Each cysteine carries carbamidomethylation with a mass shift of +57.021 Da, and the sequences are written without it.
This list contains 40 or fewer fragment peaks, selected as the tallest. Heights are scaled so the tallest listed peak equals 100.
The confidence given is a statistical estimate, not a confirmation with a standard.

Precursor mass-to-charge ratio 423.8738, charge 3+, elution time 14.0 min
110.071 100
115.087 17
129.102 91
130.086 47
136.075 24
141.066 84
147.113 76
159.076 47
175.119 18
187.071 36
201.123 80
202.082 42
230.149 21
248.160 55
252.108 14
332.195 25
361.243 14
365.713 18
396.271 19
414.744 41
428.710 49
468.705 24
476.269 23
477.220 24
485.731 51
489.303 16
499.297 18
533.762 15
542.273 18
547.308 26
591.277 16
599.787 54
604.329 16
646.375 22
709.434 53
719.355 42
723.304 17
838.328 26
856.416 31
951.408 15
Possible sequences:
1) ADINHDDQLTK	99%
Mods: none; Elemental formula: C52H84N16O21; Monoisotopic mass: 1268.5997 Da; Backbone bonds with an ion: 10 of 10; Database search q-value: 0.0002; Neutral mass: 1268.600 Da; Order not shown by the fragments: none
Peak assignments:
y1: 147.11
y2: 248.16
y3: 361.24
y4: 489.30
y5: 604.33
y6: 719.36
y7: 856.42
y7++: 428.71
y8++: 485.73
y9++: 542.27
y10++: 599.79
b2: 187.07
y1-H2O: 129.10
y1-NH3: 130.09
y2-H2O: 230.15
y8-NH3++: 477.22
y9-NH3++: 533.76
y10-NH3++: 591.28
a2: 159.08
internal NH: 252.11
imm(H): 110.07

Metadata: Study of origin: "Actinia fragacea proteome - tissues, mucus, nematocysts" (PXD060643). The analysed material came from Actinia fragacea. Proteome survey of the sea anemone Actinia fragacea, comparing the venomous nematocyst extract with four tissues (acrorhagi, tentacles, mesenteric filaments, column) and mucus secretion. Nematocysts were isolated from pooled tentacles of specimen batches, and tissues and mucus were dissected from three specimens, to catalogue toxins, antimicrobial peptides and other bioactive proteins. Conditions of this sample: extract: SDT buffer protein extract, trypsin digest. Enzyme: trypsin. The instrument in this experiment was Q Exactive HF.